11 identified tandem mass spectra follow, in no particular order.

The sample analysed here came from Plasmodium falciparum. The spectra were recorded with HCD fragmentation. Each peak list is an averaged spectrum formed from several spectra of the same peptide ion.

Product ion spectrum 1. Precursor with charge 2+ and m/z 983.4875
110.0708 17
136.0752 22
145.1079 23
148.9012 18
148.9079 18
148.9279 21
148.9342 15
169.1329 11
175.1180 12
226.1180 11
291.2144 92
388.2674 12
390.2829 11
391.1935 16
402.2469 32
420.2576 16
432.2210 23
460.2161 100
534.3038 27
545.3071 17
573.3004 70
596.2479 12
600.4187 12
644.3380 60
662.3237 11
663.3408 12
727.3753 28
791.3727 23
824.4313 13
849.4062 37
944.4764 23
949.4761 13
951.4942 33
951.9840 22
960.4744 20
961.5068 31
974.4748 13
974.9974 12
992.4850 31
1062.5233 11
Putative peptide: [+144.1021]-EGEIAM[+15.9949]LGGVGEENEK[+144.1021]
Estimated confidence: confident
Mods: an iTRAQ 4-plex tag on the N-terminus, oxidation on M6 and an iTRAQ 4-plex tag on K16 | Matched intensity: 64%
Assignments:
110.0708 17 none
136.0752 22 none
145.1079 23 tag ion
148.9012 18 none
148.9079 18 none
148.9279 21 none
148.9342 15 none
169.1329 11 none
175.1180 12 none
226.1180 11 none
291.2144 92 y1
388.2674 12 none
390.2829 11 none
391.1935 16 none
402.2469 32 y2-H2O
420.2576 16 y2
432.2210 23 a3
460.2161 100 b3
534.3038 27 y3
545.3071 17 a4
573.3004 70 b4
596.2479 12 none
600.4187 12 none
644.3380 60 b5
662.3237 11 none
663.3408 12 y4
727.3753 28 b6-CH4SO
791.3727 23 b6
824.4313 13 none
849.4062 37 y6
944.4764 23 none
949.4761 13 none
951.4942 33 p-CH4SO++
951.9840 22 p-CH4SO++ isotope
960.4744 20 none
961.5068 31 none
974.4748 13 p-H2O++
974.9974 12 none
992.4850 31 none
1062.5233 11 y9

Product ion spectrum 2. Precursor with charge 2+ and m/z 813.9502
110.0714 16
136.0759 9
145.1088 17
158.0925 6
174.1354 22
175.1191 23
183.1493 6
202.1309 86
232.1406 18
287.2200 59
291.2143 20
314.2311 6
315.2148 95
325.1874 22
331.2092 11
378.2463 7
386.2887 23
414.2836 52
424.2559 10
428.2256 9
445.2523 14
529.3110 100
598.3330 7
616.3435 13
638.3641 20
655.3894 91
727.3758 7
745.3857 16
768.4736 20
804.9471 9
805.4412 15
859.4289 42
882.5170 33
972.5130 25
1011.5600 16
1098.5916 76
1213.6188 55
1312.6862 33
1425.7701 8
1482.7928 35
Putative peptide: [+144.1021]-GIVDSENLPLNVGR
Estimated confidence: confident
Mods: an iTRAQ 4-plex tag on the N-terminus | Matched intensity: 91%
Assignments:
110.0714 16 none
136.0759 9 none
145.1088 17 tag ion
158.0925 6 y1-NH3
174.1354 22 a1
175.1191 23 y1
183.1493 6 none
202.1309 86 b1
232.1406 18 y2
287.2200 59 a2
291.2143 20 none
314.2311 6 none
315.2148 95 b2
325.1874 22 internal NLP
331.2092 11 y3
378.2463 7 none
386.2887 23 a3
414.2836 52 b3
424.2559 10 internal PLNV
428.2256 9 y4-NH3
445.2523 14 y4
529.3110 100 b4
598.3330 7 b5-H2O
616.3435 13 b5
638.3641 20 y6-NH3
655.3894 91 y6
727.3758 7 b6-H2O
745.3857 16 b6
768.4736 20 y7
804.9471 9 p-H2O++
805.4412 15 p-NH3++
859.4289 42 b7
882.5170 33 y8
972.5130 25 b8
1011.5600 16 y9
1098.5916 76 y10
1213.6188 55 y11
1312.6862 33 y12
1425.7701 8 y13
1482.7928 35 none

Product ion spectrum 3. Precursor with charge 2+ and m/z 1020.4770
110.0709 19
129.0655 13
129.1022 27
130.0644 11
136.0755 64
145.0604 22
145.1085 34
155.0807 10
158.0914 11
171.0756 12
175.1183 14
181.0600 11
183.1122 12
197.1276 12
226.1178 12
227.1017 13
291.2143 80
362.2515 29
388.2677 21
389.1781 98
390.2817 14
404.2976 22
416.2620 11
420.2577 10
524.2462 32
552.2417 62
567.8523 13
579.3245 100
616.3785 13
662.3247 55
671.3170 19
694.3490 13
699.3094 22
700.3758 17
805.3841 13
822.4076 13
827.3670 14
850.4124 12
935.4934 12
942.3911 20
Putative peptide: [+144.1021]-EDYFQDYLQDYLQR
Estimated confidence: confident
Mods: an iTRAQ 4-plex tag on the N-terminus | Matched intensity: 60%
Assignments:
110.0709 19 none
129.0655 13 none
129.1022 27 none
130.0644 11 none
136.0755 64 imm Y
145.0604 22 none
145.1085 34 tag ion
155.0807 10 none
158.0914 11 y1-NH3
171.0756 12 none
175.1183 14 y1
181.0600 11 none
183.1122 12 none
197.1276 12 none
226.1178 12 none
227.1017 13 none
291.2143 80 none
362.2515 29 none
388.2677 21 none
389.1781 98 b2
390.2817 14 none
404.2976 22 none
416.2620 11 y3
420.2577 10 none
524.2462 32 a3
552.2417 62 b3
567.8523 13 none
579.3245 100 y4
616.3785 13 none
662.3247 55 y10-H2O++
671.3170 19 y10++
694.3490 13 y5
699.3094 22 b4
700.3758 17 none
805.3841 13 y6-NH3
822.4076 13 y6
827.3670 14 b5
850.4124 12 none
935.4934 12 y7
942.3911 20 b6

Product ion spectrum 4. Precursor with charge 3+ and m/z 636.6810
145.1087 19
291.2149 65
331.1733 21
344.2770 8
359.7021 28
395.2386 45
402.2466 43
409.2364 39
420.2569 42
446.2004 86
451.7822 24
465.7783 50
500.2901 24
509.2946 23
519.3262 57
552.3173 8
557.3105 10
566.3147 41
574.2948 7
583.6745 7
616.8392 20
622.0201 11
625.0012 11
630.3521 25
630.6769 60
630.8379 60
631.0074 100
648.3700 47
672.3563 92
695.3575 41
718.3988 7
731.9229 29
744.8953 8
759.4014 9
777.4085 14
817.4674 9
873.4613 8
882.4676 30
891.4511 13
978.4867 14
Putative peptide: [+144.1021]-ADDK[+144.1021]VLSNEEVEK[+144.1021]
Estimated confidence: confident
Mods: an iTRAQ 4-plex tag on the N-terminus, an iTRAQ 4-plex tag on K4 and an iTRAQ 4-plex tag on K13 | Matched intensity: 78%
Assignments:
145.1087 19 tag ion
291.2149 65 y1
331.1733 21 b2
344.2770 8 none
359.7021 28 b4++
395.2386 45 none
402.2466 43 y2-H2O
409.2364 39 b5++
420.2569 42 y2
446.2004 86 b3
451.7822 24 none
465.7783 50 b6++
500.2901 24 b7-H2O++
509.2946 23 b7++
519.3262 57 y3
552.3173 8 none
557.3105 10 b8-H2O++
566.3147 41 b8++
574.2948 7 none
583.6745 7 none
616.8392 20 none
622.0201 11 none
625.0012 11 none
630.3521 25 y4-H2O
630.6769 60 p-H2O+++
630.8379 60 b9++
631.0074 100 p-NH3+++
648.3700 47 y4
672.3563 92 none
695.3575 41 b10++
718.3988 7 b4
731.9229 29 y10++
744.8953 8 b11++
759.4014 9 y5-H2O
777.4085 14 y5
817.4674 9 b5
873.4613 8 none
882.4676 30 none
891.4511 13 y6
978.4867 14 y7

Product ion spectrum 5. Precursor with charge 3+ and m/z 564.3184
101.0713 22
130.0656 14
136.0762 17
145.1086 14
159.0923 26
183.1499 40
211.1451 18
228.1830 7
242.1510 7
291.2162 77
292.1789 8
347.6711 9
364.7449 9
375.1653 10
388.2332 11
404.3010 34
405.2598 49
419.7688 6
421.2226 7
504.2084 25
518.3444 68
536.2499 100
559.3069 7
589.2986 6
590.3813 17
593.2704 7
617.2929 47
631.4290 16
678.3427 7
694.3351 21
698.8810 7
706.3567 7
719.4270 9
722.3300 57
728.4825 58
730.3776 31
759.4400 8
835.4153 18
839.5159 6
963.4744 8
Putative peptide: [+144.1021]-FEDWLQPILNK[+144.1021]
Estimated confidence: confident
Mods: an iTRAQ 4-plex tag on the N-terminus and an iTRAQ 4-plex tag on K11 | Matched intensity: 70%
Assignments:
101.0713 22 imm Q
130.0656 14 none
136.0762 17 none
145.1086 14 tag ion
159.0923 26 imm W
183.1499 40 internal PI-CO
211.1451 18 internal PI
228.1830 7 none
242.1510 7 internal LQ
291.2162 77 y1
292.1789 8 b1
347.6711 9 none
364.7449 9 y5++
375.1653 10 none
388.2332 11 y2-NH3
404.3010 34 none
405.2598 49 y2
419.7688 6 none
421.2226 7 b2
504.2084 25 none
518.3444 68 y3
536.2499 100 b3
559.3069 7 none
589.2986 6 none
590.3813 17 none
593.2704 7 none
617.2929 47 none
631.4290 16 y4
678.3427 7 none
694.3351 21 a4
698.8810 7 none
706.3567 7 none
719.4270 9 none
722.3300 57 b4
728.4825 58 y5
730.3776 31 none
759.4400 8 none
835.4153 18 b5
839.5159 6 y6-NH3
963.4744 8 b6

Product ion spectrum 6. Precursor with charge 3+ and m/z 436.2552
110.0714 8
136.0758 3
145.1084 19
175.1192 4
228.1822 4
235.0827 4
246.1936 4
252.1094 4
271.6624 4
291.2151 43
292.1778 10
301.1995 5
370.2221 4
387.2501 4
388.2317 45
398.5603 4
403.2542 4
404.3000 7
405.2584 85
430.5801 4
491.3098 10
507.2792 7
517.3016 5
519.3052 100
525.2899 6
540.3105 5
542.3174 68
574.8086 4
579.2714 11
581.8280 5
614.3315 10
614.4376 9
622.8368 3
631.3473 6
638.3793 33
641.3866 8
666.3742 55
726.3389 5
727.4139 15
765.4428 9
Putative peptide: [+144.1021]-FINFVHNK[+144.1021]
Estimated confidence: confident
Mods: an iTRAQ 4-plex tag on the N-terminus and an iTRAQ 4-plex tag on K8 | Matched intensity: 80%
Assignments:
110.0714 8 imm H
136.0758 3 none
145.1084 19 tag ion
175.1192 4 none
228.1822 4 none
235.0827 4 none
246.1936 4 none
252.1094 4 internal HN
271.6624 4 y3++
291.2151 43 y1
292.1778 10 b1
301.1995 5 none
370.2221 4 none
387.2501 4 b2-H2O
388.2317 45 y2-NH3
398.5603 4 none
403.2542 4 none
404.3000 7 none
405.2584 85 b2
430.5801 4 p-NH3+++
491.3098 10 a3
507.2792 7 none
517.3016 5 none
519.3052 100 b3
525.2899 6 y3-NH3
540.3105 5 none
542.3174 68 y3
574.8086 4 none
579.2714 11 none
581.8280 5 none
614.3315 10 none
614.4376 9 none
622.8368 3 none
631.3473 6 none
638.3793 33 a4
641.3866 8 y4
666.3742 55 b4
726.3389 5 none
727.4139 15 none
765.4428 9 b5

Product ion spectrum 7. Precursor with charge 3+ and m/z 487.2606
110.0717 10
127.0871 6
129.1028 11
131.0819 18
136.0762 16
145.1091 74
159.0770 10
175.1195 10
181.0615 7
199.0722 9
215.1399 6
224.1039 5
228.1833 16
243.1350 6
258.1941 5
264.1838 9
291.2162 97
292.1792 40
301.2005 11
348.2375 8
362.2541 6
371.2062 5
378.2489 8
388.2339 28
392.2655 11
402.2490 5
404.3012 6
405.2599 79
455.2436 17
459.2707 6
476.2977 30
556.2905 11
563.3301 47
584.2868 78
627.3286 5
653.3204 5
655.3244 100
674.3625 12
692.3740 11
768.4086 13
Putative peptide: [+144.1021]-FYEALESANK[+144.1021]
Estimated confidence: confident
Mods: an iTRAQ 4-plex tag on the N-terminus and an iTRAQ 4-plex tag on K10 | Matched intensity: 83% | Protein match: Hsp70-Hsp90 organising protein (HOP, Q8ILC1) | Protein positions: 57-66
Assignments:
110.0717 10 none
127.0871 6 none
129.1028 11 none
131.0819 18 internal SA-CO
136.0762 16 imm Y
145.1091 74 tag ion
159.0770 10 internal SA
175.1195 10 none
181.0615 7 none
199.0722 9 none
215.1399 6 internal LE-CO
224.1039 5 none
228.1833 16 none
243.1350 6 internal LE
258.1941 5 none
264.1838 9 a1
291.2162 97 y1
292.1792 40 b1
301.2005 11 none
348.2375 8 none
362.2541 6 none
371.2062 5 none
378.2489 8 none
388.2339 28 y2-NH3
392.2655 11 none
402.2490 5 none
404.3012 6 none
405.2599 79 y2
455.2436 17 b2
459.2707 6 y3-NH3
476.2977 30 y3
556.2905 11 a3
563.3301 47 y4
584.2868 78 b3
627.3286 5 a4
653.3204 5 none
655.3244 100 b4
674.3625 12 y5-H2O
692.3740 11 y5
768.4086 13 b5

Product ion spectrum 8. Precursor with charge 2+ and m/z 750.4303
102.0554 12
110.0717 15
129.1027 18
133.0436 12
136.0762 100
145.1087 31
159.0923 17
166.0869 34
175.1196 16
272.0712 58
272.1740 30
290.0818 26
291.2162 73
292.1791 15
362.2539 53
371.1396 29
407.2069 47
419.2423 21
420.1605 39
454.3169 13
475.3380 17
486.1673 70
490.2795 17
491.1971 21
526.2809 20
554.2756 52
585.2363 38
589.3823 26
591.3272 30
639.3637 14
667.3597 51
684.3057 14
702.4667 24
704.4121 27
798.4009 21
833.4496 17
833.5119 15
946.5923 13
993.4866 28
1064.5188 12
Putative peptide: [+144.1021]-FDFLMLNIAK[+144.1021]
Estimated confidence: confident
Mods: an iTRAQ 4-plex tag on the N-terminus and an iTRAQ 4-plex tag on K10 | Matched intensity: 40%
Assignments:
102.0554 12 none
110.0717 15 none
129.1027 18 none
133.0436 12 none
136.0762 100 none
145.1087 31 tag ion
159.0923 17 none
166.0869 34 none
175.1196 16 none
272.0712 58 none
272.1740 30 none
290.0818 26 none
291.2162 73 y1
292.1791 15 b1
362.2539 53 y2
371.1396 29 none
407.2069 47 b2
419.2423 21 none
420.1605 39 none
454.3169 13 none
475.3380 17 y3
486.1673 70 none
490.2795 17 none
491.1971 21 none
526.2809 20 a3
554.2756 52 b3
585.2363 38 none
589.3823 26 y4
591.3272 30 none
639.3637 14 a4
667.3597 51 b4
684.3057 14 none
702.4667 24 y5
704.4121 27 none
798.4009 21 b5
833.4496 17 none
833.5119 15 y6
946.5923 13 y7
993.4866 28 none
1064.5188 12 none

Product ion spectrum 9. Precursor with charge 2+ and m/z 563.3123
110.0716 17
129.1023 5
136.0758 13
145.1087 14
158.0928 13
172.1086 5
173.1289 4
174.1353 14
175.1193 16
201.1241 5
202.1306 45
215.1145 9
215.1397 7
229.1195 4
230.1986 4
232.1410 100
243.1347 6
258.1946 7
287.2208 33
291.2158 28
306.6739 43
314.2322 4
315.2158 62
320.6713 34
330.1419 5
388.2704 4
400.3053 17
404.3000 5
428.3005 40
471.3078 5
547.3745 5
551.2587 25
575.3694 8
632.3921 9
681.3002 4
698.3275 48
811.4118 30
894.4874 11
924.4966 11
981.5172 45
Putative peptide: [+144.1021]-GIIFGFDGR
Estimated confidence: confident
Mods: an iTRAQ 4-plex tag on the N-terminus | Matched intensity: 68%
Assignments:
110.0716 17 none
129.1023 5 none
136.0758 13 none
145.1087 14 tag ion
158.0928 13 y1-NH3
172.1086 5 none
173.1289 4 none
174.1353 14 a1
175.1193 16 y1
201.1241 5 none
202.1306 45 b1
215.1145 9 y2-NH3
215.1397 7 none
229.1195 4 none
230.1986 4 none
232.1410 100 y2
243.1347 6 none
258.1946 7 none
287.2208 33 a2
291.2158 28 none
306.6739 43 none
314.2322 4 none
315.2158 62 b2
320.6713 34 none
330.1419 5 y3-NH3
388.2704 4 none
400.3053 17 a3
404.3000 5 none
428.3005 40 b3
471.3078 5 none
547.3745 5 a4
551.2587 25 y5
575.3694 8 b4
632.3921 9 b5
681.3002 4 y6-NH3
698.3275 48 y6
811.4118 30 y7
894.4874 11 b7
924.4966 11 y8
981.5172 45 none

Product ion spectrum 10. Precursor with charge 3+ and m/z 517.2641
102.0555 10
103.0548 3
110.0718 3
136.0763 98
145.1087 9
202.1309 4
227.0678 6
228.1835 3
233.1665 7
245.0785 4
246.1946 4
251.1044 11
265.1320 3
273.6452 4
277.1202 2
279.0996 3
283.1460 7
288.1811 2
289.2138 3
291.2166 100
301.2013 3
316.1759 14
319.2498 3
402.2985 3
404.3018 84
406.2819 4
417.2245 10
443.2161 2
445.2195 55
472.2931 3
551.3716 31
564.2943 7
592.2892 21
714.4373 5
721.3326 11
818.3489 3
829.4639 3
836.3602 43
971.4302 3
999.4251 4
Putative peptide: [+144.1021]-GNEFEDYFLK[+144.1021]
Estimated confidence: confident
Mods: an iTRAQ 4-plex tag on the N-terminus and an iTRAQ 4-plex tag on K10 | Matched intensity: 91%
Assignments:
102.0555 10 imm E
103.0548 3 none
110.0718 3 none
136.0763 98 imm Y
145.1087 9 tag ion
202.1309 4 b1
227.0678 6 internal ED-H2O
228.1835 3 none
233.1665 7 none
245.0785 4 internal ED
246.1946 4 none
251.1044 11 internal DY-CO
265.1320 3 none
273.6452 4 none
277.1202 2 internal EF
279.0996 3 internal DY
283.1460 7 none
288.1811 2 a2
289.2138 3 none
291.2166 100 y1
301.2013 3 none
316.1759 14 b2
319.2498 3 none
402.2985 3 none
404.3018 84 y2
406.2819 4 none
417.2245 10 a3
443.2161 2 none
445.2195 55 b3
472.2931 3 none
551.3716 31 y3
564.2943 7 a4
592.2892 21 b4
714.4373 5 y4
721.3326 11 b5
818.3489 3 b6-H2O
829.4639 3 y5
836.3602 43 b6
971.4302 3 a7
999.4251 4 b7

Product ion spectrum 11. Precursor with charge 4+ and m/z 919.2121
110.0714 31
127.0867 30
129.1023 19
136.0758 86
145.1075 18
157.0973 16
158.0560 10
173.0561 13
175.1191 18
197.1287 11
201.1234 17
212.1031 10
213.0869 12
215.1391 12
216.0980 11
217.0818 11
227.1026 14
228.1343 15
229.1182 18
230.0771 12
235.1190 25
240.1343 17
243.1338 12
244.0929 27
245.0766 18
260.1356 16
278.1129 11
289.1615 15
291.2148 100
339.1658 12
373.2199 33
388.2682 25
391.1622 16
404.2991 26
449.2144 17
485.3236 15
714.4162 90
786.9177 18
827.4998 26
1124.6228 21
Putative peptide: [+144.1021]-DIILDIYNDTLDENYFPHVDPTHQQEIK[+144.1021]
Estimated confidence: fairly confident
Mods: an iTRAQ 4-plex tag on the N-terminus and an iTRAQ 4-plex tag on K28 | Matched intensity: 73%
Assignments:
110.0714 31 imm H
127.0867 30 none
129.1023 19 none
136.0758 86 imm Y
145.1075 18 tag ion
157.0973 16 none
158.0560 10 none
173.0561 13 none
175.1191 18 none
197.1287 11 internal TL-H2O
201.1234 17 internal LD-CO
212.1031 10 none
213.0869 12 internal DP
215.1391 12 internal TL
216.0980 11 internal EN-CO
217.0818 11 internal DT
227.1026 14 none
228.1343 15 none
229.1182 18 internal LD
230.0771 12 internal ND
235.1190 25 internal PH
240.1343 17 none
243.1338 12 internal EI
244.0929 27 internal EN
245.0766 18 internal DE
260.1356 16 b1
278.1129 11 internal YN
289.1615 15 none
291.2148 100 y1
339.1658 12 none
373.2199 33 b2
388.2682 25 none
391.1622 16 none
404.2991 26 y2
449.2144 17 internal PHVD
485.3236 15 none
714.4162 90 b5
786.9177 18 y12++
827.4998 26 b6
1124.6228 21 y8